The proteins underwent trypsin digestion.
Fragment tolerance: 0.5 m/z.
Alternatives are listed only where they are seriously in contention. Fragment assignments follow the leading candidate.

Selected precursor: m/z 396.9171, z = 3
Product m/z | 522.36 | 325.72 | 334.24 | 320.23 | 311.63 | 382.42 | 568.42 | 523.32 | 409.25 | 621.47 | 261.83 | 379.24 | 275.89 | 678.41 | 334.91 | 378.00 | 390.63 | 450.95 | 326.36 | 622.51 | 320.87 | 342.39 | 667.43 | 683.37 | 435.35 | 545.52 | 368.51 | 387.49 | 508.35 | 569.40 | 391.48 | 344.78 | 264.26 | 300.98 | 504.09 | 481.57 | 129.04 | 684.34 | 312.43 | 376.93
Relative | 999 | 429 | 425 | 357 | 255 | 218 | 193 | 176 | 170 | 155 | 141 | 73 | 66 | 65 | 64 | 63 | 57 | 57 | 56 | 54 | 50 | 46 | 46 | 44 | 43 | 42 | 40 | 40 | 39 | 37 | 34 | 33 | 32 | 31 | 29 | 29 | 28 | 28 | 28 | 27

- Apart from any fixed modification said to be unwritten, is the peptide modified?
  No, nothing to report.

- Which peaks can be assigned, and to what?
  * 409.25 = y3 +FDK
* 522.36 = y4 +L
* 261.83 = y4++
* 621.47 = y5 +V
* 311.63 = y5++
* 481.57 = y8++ +LNL
* 545.52 = y9++ +K
* 568.42 = b5
* 667.43 = b6 +V
* 334.24 = b6++
* 523.32 = y4 isotope
* 569.40 = b5 isotope
* 622.51 = y5 isotope

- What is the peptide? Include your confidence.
  #1 VKLNLVLFDK: 0.99

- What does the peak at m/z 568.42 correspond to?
  At m/z 568.42: b5, corresponding to the first 5 residues (VKLNL), charge 1+.

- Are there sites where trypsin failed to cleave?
  1, after K2.

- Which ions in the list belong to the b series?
  b5 and b6.

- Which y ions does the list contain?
  y3, y4, y5, y8 and y9.